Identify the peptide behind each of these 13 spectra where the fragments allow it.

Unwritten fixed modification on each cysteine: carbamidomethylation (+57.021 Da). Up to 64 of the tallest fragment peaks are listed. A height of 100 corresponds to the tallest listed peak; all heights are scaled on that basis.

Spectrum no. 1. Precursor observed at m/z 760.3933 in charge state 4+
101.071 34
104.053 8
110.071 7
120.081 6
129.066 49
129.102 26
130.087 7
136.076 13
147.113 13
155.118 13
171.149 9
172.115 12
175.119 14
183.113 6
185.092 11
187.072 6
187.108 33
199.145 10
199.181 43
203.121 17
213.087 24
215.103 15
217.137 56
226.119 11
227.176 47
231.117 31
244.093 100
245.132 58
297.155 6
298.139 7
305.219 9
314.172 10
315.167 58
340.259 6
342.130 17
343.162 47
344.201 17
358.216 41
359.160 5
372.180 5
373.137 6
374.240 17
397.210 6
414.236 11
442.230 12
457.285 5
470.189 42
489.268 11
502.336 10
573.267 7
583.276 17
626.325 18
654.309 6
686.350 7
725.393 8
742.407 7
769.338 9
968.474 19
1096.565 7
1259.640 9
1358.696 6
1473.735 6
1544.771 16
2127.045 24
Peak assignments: a2 (101.071) | M immonium (104.053) | H immonium (110.071) | b2 (129.066) | y1-H2O (129.102) | y1-NH3 (130.087) | Y immonium (136.076) | y1 (147.113) | b3 (244.093) | DVV internal (314.172) | a4 (315.167) | ILL internal (340.259) | PDE internal (342.130) | b4 (343.162) | VMI internal (344.201) | MIL internal (358.216) | DEQ internal (373.137) | y3 (374.240) | a5 (414.236) | b5 (442.230) | VMIL internal (457.285) | PDEQ internal (470.189) | y4 (489.268) | b6 (573.267) | PDEQI internal (583.276) | y5 (626.325) | PDEQIA internal (654.309) | b7 (686.350) | y6 (725.393) | y8 (968.474) | y9 (1096.565) | y10 (1259.640) | y11 (1358.696) | y12 (1473.735) | y13 (1544.771) | y18 (2127.045)
Candidate: GADVVMILLPDEQIADVYKNEVHDNIK
ID confidence: 99%
Error: +0.3 ppm
Observed mass: 3037.544 Da

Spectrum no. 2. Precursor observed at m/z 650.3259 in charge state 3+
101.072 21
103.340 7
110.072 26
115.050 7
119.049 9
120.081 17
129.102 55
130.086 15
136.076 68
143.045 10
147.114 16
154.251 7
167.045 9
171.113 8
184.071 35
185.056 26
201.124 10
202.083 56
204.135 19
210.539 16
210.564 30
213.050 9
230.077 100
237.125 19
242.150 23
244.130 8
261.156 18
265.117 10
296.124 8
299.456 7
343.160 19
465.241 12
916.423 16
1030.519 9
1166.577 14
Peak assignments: Q immonium (101.072) | H immonium (110.072) | F immonium (120.081) | y1-H2O (129.102) | y1-NH3 (130.086) | y1 (147.114) | IG internal (171.113) | a2 (202.083) | b2-NH3 (213.050) | b2 (230.077) | IQ internal (242.150) | y2-NH3 (244.130) | y2 (261.156) | b3 (343.160) | y4 (465.241) | y8 (916.423) | y10 (1166.577)
Candidate: NDIGAIQAHLHDAQGFNK
ID confidence: 90%
Error: +0.4 ppm
Observed mass: 1947.956 Da

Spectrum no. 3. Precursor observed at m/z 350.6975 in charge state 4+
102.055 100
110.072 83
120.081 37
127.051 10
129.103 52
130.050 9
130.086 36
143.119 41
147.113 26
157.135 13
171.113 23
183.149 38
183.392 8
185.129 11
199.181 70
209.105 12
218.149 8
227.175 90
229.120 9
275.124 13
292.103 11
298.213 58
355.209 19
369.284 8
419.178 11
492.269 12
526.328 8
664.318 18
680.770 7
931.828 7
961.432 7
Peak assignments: E immonium (102.055) | H immonium (110.072) | y1-H2O (129.103) | y1-NH3 (130.086) | AV-CO internal (143.119) | y1 (147.113) | IA-CO internal (157.135) | AV internal (171.113) | IA internal (185.129) | a2 (199.181) | HA internal (209.105) | y2 (218.149) | b2 (227.175) | VE internal (229.120) | HH internal (275.124) | b3 (298.213) | y3 (355.209) | y4 (492.269) | b5 (526.328) | y6 (664.318)
Candidate: IIAVEPLGDHHAK
ID confidence: 99%
Error: -0.8 ppm
Observed mass: 1398.761 Da

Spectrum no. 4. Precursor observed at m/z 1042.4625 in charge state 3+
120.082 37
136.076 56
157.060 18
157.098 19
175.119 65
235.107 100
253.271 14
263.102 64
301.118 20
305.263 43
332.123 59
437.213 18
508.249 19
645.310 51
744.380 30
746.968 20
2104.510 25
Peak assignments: F immonium (120.082) | Y immonium (136.076) | y1 (175.119) | a2 (235.107) | b2 (263.102) | b3-H2O (332.123) | y3 (437.213) | y4 (508.249) | y5 (645.310) | y6 (744.380)
Candidate: DFSSPSGPAQDDNAIYASDEQSVVHAFDR
ID confidence: 60%
Observed mass: 3124.366 Da

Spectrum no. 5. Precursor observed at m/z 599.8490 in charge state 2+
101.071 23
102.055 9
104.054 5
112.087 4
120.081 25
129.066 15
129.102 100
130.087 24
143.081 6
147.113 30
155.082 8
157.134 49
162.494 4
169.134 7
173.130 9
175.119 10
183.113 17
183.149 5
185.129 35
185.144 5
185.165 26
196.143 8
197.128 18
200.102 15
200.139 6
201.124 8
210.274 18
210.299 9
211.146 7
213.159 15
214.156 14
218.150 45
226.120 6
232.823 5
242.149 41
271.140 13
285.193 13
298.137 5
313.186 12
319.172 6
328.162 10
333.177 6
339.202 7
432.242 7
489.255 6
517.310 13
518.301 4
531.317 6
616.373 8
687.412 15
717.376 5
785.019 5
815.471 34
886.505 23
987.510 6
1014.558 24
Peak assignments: R-NH3 immonium (112.087) | a2 (157.134) | y1 (175.119) | b2 (185.129) | GAA internal (200.102) | a3 (214.156) | b3 (242.149) | AAGA internal (271.140) | a4 (285.193) | b4 (313.186) | y3 (319.172) | y5 (517.310) | y6 (616.373) | y7 (687.412) | y9 (815.471) | y10 (886.505) | y12 (1014.558)
Candidate: ALGAAGAAVVVSGR
ID confidence: 99%
Error: +0.4 ppm
Observed mass: 1197.683 Da

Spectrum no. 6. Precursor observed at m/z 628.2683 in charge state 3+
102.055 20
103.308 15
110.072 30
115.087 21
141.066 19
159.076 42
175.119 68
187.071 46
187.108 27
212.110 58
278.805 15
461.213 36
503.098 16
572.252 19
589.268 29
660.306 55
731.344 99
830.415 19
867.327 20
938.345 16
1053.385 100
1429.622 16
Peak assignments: E immonium (102.055) | H immonium (110.072) | a2 (159.076) | y1 (175.119) | b2 (187.071) | y4 (461.213) | y5-NH3 (572.252) | y5 (589.268) | y6 (660.306) | y7 (731.344) | y8 (830.415) | b10 (867.327) | b11 (938.345) | b12 (1053.385)
Candidate: GEAGEHGDGGADVAAQNGDR
ID confidence: 90%
Error: -0.4 ppm
Observed mass: 1881.783 Da

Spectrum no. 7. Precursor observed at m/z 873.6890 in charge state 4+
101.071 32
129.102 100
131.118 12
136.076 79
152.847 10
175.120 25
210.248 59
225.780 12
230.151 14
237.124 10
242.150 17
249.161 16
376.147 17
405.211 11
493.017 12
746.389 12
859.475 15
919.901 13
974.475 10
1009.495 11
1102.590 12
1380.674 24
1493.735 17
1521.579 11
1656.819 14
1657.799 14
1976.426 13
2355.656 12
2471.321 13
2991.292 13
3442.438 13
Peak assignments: Q immonium (101.071) | Y immonium (136.076) | y1 (175.120) | a2 (237.124) | y3 (405.211) | y6 (746.389) | y7 (859.475) | y8 (974.475) | b8 (1009.495) | y9 (1102.590) | y11 (1380.674) | b13 (1493.735) | y13 (1656.819)
Candidate: YTKPYDQLLQADGQTLYIYDKDLNQVTER
ID confidence: 90%
Error: +0.4 ppm
Observed mass: 3490.727 Da

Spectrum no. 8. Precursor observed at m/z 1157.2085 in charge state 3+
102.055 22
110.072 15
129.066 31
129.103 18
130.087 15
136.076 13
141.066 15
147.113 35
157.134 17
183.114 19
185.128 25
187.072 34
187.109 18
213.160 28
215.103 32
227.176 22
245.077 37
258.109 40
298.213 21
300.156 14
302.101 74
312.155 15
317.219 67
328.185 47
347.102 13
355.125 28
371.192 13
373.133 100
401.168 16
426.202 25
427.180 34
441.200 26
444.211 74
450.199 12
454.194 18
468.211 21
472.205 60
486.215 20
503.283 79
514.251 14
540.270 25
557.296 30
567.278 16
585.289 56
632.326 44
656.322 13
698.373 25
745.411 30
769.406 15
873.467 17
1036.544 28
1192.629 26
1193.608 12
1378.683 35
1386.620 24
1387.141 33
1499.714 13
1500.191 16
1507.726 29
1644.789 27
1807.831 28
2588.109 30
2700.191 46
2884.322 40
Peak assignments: E immonium (102.055) | H immonium (110.072) | b2 (129.066) | y1-H2O (129.103) | y1-NH3 (130.087) | Y immonium (136.076) | y1 (147.113) | LA-CO internal (157.134) | LA internal (185.128) | GE internal (187.072) | DV-CO internal (187.109) | VL internal (213.160) | DV internal (215.103) | LL internal (227.176) | ED internal (245.077) | b3 (258.109) | LLA internal (298.213) | ALD internal (300.156) | GED internal (302.101) | y3 (317.219) | DVL internal (328.185) | DCA internal (347.102) | b4-H2O (355.125) | QLE internal (371.192) | b4 (373.133) | GEDV internal (401.168) | a5 (444.211) | b5-H2O (454.194) | b5 (472.205) | y5 (503.283) | a6 (557.296) | b6-H2O (567.278) | b6 (585.289) | y6 (632.326) | b7 (698.373) | y7 (745.411) | b8 (769.406) | y8 (873.467) | y11 (1192.629) | y13 (1378.683) | y25^2+ (1386.620) | y27^2+ (1499.714) | y14 (1507.726) | y15 (1644.789) | y23 (2588.109)
Candidate: AGEDVLLALDCAASEFYHEGEGVYQLEGEGLK
ID confidence: 99%
Error: +0.2 ppm
Observed mass: 3468.604 Da

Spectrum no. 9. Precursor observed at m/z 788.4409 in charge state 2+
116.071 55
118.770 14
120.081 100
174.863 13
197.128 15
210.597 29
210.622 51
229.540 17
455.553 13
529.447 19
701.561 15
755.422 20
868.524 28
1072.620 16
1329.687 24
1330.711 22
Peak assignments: y1 (116.071) | F immonium (120.081) | b8 (868.524) | b10 (1072.620) | b13-NH3 (1330.711)
Candidate: VIRDVATLFGSSTIP
ID confidence: 60%
Observed mass: 1574.867 Da

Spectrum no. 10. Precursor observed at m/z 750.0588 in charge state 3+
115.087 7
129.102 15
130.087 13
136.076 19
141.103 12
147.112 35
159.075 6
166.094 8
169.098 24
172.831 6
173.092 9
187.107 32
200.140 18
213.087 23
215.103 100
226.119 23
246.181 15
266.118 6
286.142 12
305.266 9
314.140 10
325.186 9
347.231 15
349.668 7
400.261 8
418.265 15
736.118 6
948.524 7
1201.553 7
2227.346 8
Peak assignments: y1-H2O (129.102) | y1-NH3 (130.087) | Y immonium (136.076) | AP-CO internal (141.103) | y1 (147.112) | AP internal (169.098) | AT internal (173.092) | a2 (187.107) | PD internal (213.087) | b2 (215.103) | y2 (246.181) | b3 (286.142) | y3 (347.231) | y4-H2O (400.261) | y4 (418.265)
Candidate: VDAPDTFERPIYAGNAIATVK
ID confidence: 90%
Error: +0.5 ppm
Observed mass: 2247.155 Da

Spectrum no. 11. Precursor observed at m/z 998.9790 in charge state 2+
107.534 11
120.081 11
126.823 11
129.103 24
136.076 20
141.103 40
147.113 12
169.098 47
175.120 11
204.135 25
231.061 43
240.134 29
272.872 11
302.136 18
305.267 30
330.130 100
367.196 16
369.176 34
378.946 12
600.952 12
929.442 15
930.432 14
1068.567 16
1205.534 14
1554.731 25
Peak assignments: F immonium (120.081) | y1-H2O (129.103) | Y immonium (136.076) | PA-CO internal (141.103) | y1 (147.113) | PA internal (169.098) | y2 (204.135) | b2 (231.061) | PAA internal (240.134) | a3 (302.136) | b3 (330.130) | y3 (367.196) | PAAE internal (369.176) | y9 (929.442) | y16 (1554.731)
Candidate: DDVLPAAESVAGSAEFAYGK
ID confidence: 90%
Error: +0.4 ppm
Observed mass: 1995.943 Da

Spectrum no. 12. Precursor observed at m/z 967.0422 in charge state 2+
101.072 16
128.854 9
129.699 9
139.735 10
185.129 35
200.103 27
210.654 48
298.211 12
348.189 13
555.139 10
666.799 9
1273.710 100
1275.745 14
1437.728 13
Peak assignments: Q immonium (101.072) | b2 (185.129) | AQ internal (200.103) | b3 (298.211) | y11 (1273.710)
Candidate: LAIAQYPEFITPTLVTR
ID confidence: 60%
Observed mass: 1932.070 Da

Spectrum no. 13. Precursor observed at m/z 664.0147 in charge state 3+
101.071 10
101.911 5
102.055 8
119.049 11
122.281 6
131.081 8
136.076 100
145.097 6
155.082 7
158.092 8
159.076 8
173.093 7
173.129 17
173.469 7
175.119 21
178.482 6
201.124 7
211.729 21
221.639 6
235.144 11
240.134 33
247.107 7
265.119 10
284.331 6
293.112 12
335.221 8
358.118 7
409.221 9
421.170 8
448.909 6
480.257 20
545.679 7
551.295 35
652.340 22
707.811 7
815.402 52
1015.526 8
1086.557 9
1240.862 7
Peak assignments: Q immonium (101.071) | E immonium (102.055) | a2 (131.081) | Y immonium (136.076) | AT-CO internal (145.097) | AT-H2O internal (155.082) | y1-NH3 (158.092) | b2 (159.076) | AT internal (173.093) | TV-CO internal (173.129) | y1 (175.119) | TV internal (201.124) | b3-H2O (240.134) | YT-H2O internal (247.107) | YT internal (265.119) | YE internal (293.112) | y3 (409.221) | YEQ internal (421.170) | y4 (480.257) | y5 (551.295) | y6 (652.340) | y7 (815.402) | y9 (1015.526) | y10 (1086.557)
Candidate: GTVYEQLLATVYTAAAYR
ID confidence: 99%
Error: +0.8 ppm
Observed mass: 1989.022 Da

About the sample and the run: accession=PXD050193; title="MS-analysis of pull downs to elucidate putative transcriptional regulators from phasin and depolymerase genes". organism=Cupriavidus necator H16. Digestion protease: trypsin. Data acquired on Q Exactive HF. Peaks come from MaxQuant's processed lists, in which most multiply charged fragments are given as 1+.